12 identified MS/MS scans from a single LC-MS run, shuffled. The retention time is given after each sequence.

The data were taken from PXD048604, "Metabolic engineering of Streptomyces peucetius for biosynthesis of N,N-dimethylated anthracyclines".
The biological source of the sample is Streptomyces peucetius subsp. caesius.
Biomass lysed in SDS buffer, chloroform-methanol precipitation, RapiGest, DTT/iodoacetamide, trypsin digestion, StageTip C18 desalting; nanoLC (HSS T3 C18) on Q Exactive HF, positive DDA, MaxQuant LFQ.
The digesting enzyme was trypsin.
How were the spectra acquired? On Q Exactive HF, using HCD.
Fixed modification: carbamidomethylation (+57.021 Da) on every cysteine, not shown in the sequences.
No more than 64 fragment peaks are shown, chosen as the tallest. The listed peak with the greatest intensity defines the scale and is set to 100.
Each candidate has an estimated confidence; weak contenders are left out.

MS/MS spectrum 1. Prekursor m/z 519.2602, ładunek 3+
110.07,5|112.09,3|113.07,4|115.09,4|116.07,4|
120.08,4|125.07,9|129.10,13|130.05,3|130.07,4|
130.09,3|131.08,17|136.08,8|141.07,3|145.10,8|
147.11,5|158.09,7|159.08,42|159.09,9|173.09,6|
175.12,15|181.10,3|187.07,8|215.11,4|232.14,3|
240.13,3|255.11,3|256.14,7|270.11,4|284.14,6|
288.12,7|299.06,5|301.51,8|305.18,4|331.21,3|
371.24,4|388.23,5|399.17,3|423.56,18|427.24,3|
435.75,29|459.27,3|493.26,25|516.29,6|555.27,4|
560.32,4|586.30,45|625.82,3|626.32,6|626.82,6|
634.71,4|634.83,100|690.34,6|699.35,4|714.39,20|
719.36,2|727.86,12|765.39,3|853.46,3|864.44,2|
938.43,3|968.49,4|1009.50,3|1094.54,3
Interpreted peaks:
634.83,y_12²⁺
586.30,y_11²⁺
159.08,b_2
435.75,y_9²⁺
493.26,y_10²⁺
714.39,y_8
423.56,y_12³⁺
131.08,a_2
175.12,y_1
727.86,y_14²⁺
159.09,imm(W)
187.07,int. GE
158.09,y_1-NH3
288.12,b_3
256.14,int. PW-CO
284.14,int. PW
516.29,y_6
626.82,y_12-NH3²⁺ iso1
626.32,y_12-NH3²⁺
690.34,y_13-H2O²⁺
388.23,y_4
270.11,b_3-H2O
215.11,y_2-NH3
968.49,y_10-NH3
699.35,y_13²⁺
555.27,int. PWDR
399.17,int. PWD
141.07,b_2-H2O
331.21,y_3
232.14,y_2
853.46,y_9-NH3
112.09,imm(R-NH3)
459.27,y_5
427.24,y_9-NH3²⁺
625.82,y_12-H2O²⁺
Top hit: TGEPWDRPTGAGVGR
Certainty: 99%
RT: 31.0 min

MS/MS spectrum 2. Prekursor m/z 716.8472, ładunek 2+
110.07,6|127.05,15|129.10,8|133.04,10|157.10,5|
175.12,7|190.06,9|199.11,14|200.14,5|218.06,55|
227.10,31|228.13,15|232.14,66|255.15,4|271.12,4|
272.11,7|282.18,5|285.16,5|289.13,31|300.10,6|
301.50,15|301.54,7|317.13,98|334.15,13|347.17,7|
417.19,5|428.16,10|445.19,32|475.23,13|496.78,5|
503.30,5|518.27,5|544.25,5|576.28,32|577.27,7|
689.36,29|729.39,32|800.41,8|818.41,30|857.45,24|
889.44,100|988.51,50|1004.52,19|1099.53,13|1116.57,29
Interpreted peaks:
889.44,y_9
317.13,b_3
232.14,y_2
218.06,b_2
988.51,y_10
445.19,b_4
576.28,y_6
289.13,a_3
818.41,y_8
1116.57,y_11
689.36,y_7
228.13,int. VQ
475.23,y_5
1099.53,y_11-NH3
133.04,a_1
428.16,b_4-NH3
190.06,a_2
129.10,int. GV-CO
347.17,y_3
175.12,y_1
200.14,int. VQ-CO
417.19,a_4
544.25,b_5
157.10,int. GV
285.16,int. GVQ
Top hit: CGVQVAEITGADGR
Certainty: 99%
RT: 35.4 min

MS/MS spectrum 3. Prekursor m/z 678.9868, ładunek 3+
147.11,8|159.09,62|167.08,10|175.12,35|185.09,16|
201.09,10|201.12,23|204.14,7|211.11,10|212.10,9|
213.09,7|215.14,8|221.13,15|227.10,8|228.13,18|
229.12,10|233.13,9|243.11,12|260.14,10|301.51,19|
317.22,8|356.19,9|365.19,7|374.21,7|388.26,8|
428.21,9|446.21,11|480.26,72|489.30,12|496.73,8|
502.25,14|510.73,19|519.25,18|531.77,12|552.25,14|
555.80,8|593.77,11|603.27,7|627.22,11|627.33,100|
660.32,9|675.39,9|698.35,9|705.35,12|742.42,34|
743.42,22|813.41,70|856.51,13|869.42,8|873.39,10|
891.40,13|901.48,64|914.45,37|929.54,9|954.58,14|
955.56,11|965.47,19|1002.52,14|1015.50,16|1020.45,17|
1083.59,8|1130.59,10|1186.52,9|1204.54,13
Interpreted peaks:
627.33,y_5
480.26,y_4
813.41,y_6
159.09,imm(W)
914.45,y_7
175.12,y_1
510.73,b_11²⁺
228.13,b_3
1020.45,b_11
1015.50,y_8
552.25,b_12-H2O²⁺
502.25,b_5
891.40,b_10
1204.54,b_13-H2O
446.21,b_10²⁺
660.32,b_7
365.19,b_4
Top hit: AGVHHGTSSGETTWFGFTR
Certainty: 99%
Probable co-eluting peptide: LNQTPEWTALGK (2+), giving y_1 147.11, y_2 204.14, y_3 317.22, b_3 356.19, y_4 388.26, y_5 489.30, y_6 675.39, b_7 869.42, y_8 901.48, y_10 1130.59
RT: 42.4 min

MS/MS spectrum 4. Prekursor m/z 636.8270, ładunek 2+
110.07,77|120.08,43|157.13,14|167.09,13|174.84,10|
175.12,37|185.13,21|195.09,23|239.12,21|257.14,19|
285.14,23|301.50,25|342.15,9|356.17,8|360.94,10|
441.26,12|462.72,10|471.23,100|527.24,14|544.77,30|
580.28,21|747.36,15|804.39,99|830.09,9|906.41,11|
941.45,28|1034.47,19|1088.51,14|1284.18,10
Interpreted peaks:
471.23,y_8²⁺
804.39,y_7
110.07,imm(H)
120.08,imm(F)
175.12,y_1
544.77,y_9²⁺
941.45,y_8
285.14,int. FH
195.09,int. HG
580.28,y_10²⁺
185.13,b_2
257.14,int. FH-CO
157.13,a_2
1088.51,y_9
167.09,int. HG-CO
462.72,y_8-NH3²⁺
356.17,int. AFH
Top hit: IAFHGNNKSER
Certainty: 99%
RT: 17.1 min

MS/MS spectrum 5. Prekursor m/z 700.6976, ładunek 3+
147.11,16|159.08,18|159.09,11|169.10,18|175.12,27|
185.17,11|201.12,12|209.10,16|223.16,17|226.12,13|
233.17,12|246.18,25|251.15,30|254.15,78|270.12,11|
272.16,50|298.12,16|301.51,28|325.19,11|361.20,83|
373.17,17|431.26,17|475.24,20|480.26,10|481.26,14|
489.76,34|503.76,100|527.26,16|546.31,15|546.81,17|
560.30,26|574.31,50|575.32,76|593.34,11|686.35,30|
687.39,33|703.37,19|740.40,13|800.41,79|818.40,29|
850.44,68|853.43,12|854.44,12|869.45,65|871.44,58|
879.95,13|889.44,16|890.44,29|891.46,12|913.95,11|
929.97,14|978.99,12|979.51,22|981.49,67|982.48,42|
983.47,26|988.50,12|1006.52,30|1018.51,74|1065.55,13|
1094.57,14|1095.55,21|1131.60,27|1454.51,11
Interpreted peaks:
503.76,b_9²⁺
254.15,b_3-H2O
575.32,y_6
850.44,y_8
981.49,y_9
869.45,b_8
272.16,b_3
686.35,y_7-NH3
251.15,int. HL
1006.52,b_9
560.30,b_10²⁺
246.18,y_2
703.37,y_7
159.08,b_2
431.26,y_4
223.16,int. HL-CO
209.10,int. AH
147.11,y_1
527.26,int. HLFE
1094.57,y_10
988.50,b_9-H2O
325.19,b_4-H2O
593.34,b_6
480.26,b_5
Top hit: TGLAHLFEHLMFQGSGQVK
Certainty: 99%
RT: 60.1 min

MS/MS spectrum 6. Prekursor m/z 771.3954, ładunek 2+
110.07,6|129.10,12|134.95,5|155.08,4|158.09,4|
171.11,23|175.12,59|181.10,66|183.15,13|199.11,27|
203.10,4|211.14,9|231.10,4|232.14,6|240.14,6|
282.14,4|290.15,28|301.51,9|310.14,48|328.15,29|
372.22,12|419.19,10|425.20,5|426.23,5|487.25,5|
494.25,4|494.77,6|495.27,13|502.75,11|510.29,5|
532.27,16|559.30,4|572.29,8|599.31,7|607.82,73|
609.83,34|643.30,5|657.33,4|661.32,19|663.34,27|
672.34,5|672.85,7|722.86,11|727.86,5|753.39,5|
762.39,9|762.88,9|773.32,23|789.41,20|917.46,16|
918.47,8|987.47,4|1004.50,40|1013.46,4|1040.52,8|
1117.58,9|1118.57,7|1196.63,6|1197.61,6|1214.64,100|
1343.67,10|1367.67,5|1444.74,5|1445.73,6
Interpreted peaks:
1214.64,y_10
607.82,y_10²⁺
181.10,b_2-H2O
175.12,y_1
310.14,b_3-H2O
1004.50,y_8
328.15,b_3
290.15,y_2
663.34,y_11-H2O²⁺
199.11,b_2
171.11,a_2
789.41,y_6
661.32,y_5
917.46,y_7
532.27,y_4
183.15,int. PL-CO
722.86,y_12²⁺
502.75,y_8²⁺
1343.67,y_11
419.19,y_3
762.88,p-NH3²⁺
1117.58,y_9
211.14,int. PL
762.39,p-H2O²⁺
599.31,y_10-NH3²⁺
672.85,y_11²⁺ iso1
1197.61,y_10-NH3
1196.63,y_10-H2O
643.30,y_5-H2O
672.34,y_11²⁺
1367.67,b_12
425.20,b_4
1444.74,y_12
426.23,int. PLSQ
559.30,y_9²⁺
203.10,int. TE-CO
231.10,int. TE
158.09,y_1-NH3
987.47,y_8-NH3
Top hit: PTEPLSQKEIEDR
Certainty: 99%
RT: 27.1 min

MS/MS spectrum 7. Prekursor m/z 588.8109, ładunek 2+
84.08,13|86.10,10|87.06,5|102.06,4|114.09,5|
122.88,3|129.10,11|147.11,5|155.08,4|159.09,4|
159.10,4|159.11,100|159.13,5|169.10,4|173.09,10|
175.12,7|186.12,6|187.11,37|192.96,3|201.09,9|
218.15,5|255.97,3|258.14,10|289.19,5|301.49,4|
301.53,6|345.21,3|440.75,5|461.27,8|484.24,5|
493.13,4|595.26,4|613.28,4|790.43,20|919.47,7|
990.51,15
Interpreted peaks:
159.11,a_2
187.11,b_2
790.43,y_8
990.51,y_10
84.08,imm(K-NH3)
129.10,y_1-H2O
173.09,int. TA
258.14,b_3
86.10,imm(L/I)
201.09,int. AE
461.27,y_5
919.47,y_9
289.19,y_3
218.15,y_2
147.11,y_1
102.06,imm(E)
155.08,int. TA-H2O
169.10,b_2-H2O
Top hit: SVAESLETAAAK
Certainty: 99%
RT: 32.5 min

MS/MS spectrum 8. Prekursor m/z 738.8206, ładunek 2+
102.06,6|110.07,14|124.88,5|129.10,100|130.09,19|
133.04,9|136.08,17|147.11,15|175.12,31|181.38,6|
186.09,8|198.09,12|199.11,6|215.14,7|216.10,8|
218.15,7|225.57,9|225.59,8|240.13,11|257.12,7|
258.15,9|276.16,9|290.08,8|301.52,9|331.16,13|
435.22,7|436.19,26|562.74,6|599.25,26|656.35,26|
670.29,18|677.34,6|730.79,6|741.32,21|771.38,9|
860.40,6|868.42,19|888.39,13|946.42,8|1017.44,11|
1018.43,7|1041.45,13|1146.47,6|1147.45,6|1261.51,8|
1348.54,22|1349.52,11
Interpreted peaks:
129.10,y_1-H2O
599.25,y_4
436.19,y_3
1348.54,y_11
741.32,y_6
130.09,y_1-NH3
670.29,y_5
136.08,imm(Y)
147.11,y_1
331.16,b_3
888.39,y_7
1041.45,b_9
1017.44,y_8
133.04,imm(C(cam))
258.15,y_2-H2O
276.16,y_2
1261.51,y_10
199.11,b_2-NH3
102.06,imm(E)
1146.47,y_9
Top hit: KSDEEFAAYCEK
Certainty: 99%
RT: 26.6 min

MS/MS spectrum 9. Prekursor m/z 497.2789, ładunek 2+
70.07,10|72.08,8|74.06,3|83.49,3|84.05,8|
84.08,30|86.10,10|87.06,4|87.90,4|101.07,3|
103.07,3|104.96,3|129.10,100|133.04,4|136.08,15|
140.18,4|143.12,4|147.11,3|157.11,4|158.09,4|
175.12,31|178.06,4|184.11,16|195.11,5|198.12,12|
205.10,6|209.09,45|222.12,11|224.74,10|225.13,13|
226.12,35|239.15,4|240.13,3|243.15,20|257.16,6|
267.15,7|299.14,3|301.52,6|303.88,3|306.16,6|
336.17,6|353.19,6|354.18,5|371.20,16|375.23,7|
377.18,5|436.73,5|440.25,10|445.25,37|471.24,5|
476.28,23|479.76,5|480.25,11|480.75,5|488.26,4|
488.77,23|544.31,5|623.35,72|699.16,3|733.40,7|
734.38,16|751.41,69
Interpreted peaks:
623.35,y_5
751.41,y_6
226.12,b_2-NH3
175.12,y_1
84.08,imm(K-NH3)
488.77,p-NH3²⁺
476.28,y_4
243.15,b_2
734.38,y_6-NH3
371.20,b_3
225.13,b_2-H2O
440.25,y_7²⁺
72.08,imm(V)
84.05,imm(Q-NH3)
375.23,y_3
733.40,y_6-H2O
353.19,b_3-H2O
257.16,y_2-NH3
354.18,b_3-NH3
377.18,int. QFT
158.09,y_1-NH3
87.06,a_1
157.11,y_1-H2O
74.06,imm(T)
101.07,imm(Q)
Top hit: NKQFTTVR
Certainty: 99%
RT: 19.4 min

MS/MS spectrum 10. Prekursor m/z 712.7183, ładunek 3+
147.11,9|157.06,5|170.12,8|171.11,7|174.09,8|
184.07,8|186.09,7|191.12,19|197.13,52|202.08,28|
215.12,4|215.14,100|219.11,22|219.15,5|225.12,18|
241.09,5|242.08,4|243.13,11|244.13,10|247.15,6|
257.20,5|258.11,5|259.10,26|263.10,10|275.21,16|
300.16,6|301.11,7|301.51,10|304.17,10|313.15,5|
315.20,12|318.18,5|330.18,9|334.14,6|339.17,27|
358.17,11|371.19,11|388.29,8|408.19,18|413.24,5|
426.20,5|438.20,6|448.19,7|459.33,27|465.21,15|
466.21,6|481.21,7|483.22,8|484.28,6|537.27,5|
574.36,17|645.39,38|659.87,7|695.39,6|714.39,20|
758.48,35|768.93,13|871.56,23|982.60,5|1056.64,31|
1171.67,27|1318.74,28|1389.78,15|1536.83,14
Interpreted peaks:
215.14,a_2
645.39,y_6
758.48,y_7
1056.64,y_10
1318.74,y_12
202.08,int. NS
459.33,y_4
339.17,b_3-H2O
1171.67,y_11
259.10,int. NSG
871.56,y_8
219.11,int. FA
191.12,int. FA-CO
225.12,b_2-H2O
574.36,y_5
275.21,y_2
1389.78,y_13
1536.83,y_14
768.93,y_14²⁺
371.19,int. LADA
358.17,int. NSGV
243.13,b_2
244.13,int. SGV
304.17,int. GVF
263.10,int. FD
147.11,y_1
174.09,int. NS-CO
388.29,y_3
483.22,b_5-H2O
184.07,int. NS-H2O
301.11,int. DGQ
186.09,int. GQ
448.19,int. FDGQ
481.21,int. FAFD
659.87,y_12²⁺
695.39,y_13²⁺
334.14,int. AFD
247.15,int. VF
300.16,int. LAD
219.15,int. VF-CO
318.18,int. VFA
426.20,b_4-H2O
258.11,int. ADA
257.20,y_2-H2O
241.09,int. NSG-H2O
982.60,y_9-NH3
Top hit: EINSGVFAFDGQLLADALKK
Certainty: 99%
RT: 65.3 min

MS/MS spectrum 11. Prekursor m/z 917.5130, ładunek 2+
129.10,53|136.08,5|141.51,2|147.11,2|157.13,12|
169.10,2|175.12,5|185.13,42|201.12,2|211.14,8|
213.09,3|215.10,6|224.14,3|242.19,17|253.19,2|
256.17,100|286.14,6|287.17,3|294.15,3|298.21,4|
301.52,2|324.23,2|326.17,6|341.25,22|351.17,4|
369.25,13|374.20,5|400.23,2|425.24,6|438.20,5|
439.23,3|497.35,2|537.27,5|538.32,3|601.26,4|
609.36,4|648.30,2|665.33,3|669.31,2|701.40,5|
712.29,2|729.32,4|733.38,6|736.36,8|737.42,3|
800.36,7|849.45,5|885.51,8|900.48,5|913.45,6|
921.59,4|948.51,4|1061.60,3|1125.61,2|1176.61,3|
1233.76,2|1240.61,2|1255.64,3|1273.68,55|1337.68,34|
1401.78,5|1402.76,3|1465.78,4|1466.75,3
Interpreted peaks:
256.17,b_3
1273.68,y_12-CH4SO
129.10,y_1-H2O
185.13,b_2
1337.68,y_12
341.25,a_4
242.19,int. LK
369.25,b_4
157.13,a_2
885.51,p-CH4SO²⁺
736.36,y_7-CH4SO
800.36,y_7
425.24,int. PDLV
326.17,int. PDL
913.45,y_8
849.45,y_8-CH4SO
374.20,y_4-CH4SO
537.27,y_5-CH4SO
438.20,y_4
136.08,imm(Y)
1401.78,y_13-CH4SO
601.26,y_5
921.59,b_9
948.51,y_9-CH4SO
351.17,y_3
1465.78,y_13
609.36,int. PDLVIA
729.32,y_6
538.32,int. PDLVI
294.15,y_2
1061.60,y_10-CH4SO
213.09,int. PD
665.33,y_6-CH4SO
287.17,y_3-CH4SO
147.11,y_1
497.35,b_5
712.29,y_6-NH3
1125.61,y_10
1233.76,b_12
1240.61,y_11
Top hit: IAALKPDLVIAQYSGM(+15.99)K
Certainty: 99%
RT: 48.4 min

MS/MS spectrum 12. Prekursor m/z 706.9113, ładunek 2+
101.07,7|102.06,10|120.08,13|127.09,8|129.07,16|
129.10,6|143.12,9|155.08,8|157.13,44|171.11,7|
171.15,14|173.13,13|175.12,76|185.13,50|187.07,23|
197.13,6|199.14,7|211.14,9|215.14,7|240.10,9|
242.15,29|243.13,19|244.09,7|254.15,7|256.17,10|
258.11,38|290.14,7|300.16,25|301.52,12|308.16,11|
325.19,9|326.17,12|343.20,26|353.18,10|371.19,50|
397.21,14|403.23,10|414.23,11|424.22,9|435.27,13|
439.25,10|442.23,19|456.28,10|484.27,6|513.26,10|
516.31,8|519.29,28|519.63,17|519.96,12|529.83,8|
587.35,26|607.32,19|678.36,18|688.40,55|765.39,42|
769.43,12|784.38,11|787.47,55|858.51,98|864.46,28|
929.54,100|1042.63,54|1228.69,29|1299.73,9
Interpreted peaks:
929.54,y_9
858.51,y_8
175.12,y_1
787.47,y_7
688.40,y_6
1042.63,y_10
371.19,b_4
185.13,b_2
157.13,a_2
258.11,int. AGE
1228.69,y_12
242.15,b_3
343.20,a_4
587.35,y_5
300.16,int. GEL
187.07,int. GE
243.13,int. EL
129.07,int. AG
256.17,int. LAA
403.23,y_3
102.06,imm(E)
456.28,a_5
353.18,b_4-H2O
240.10,int. AGE-H2O
143.12,int. AV-CO
1299.73,y_13
516.31,y_4
215.14,int. EL-CO
290.14,y_2
101.07,int. AG-CO
171.11,int. AV
484.27,b_5
Top hit: LAGELAAVTALLDR
Certainty: 99%
Probable co-eluting peptide: VVDGAGNAVLEQVVSAGDIFR (3+), giving b_2 199.14, y_3 435.27, y_5 607.32, y_6 678.36, y_7 765.39, y_8 864.46
RT: 65.5 min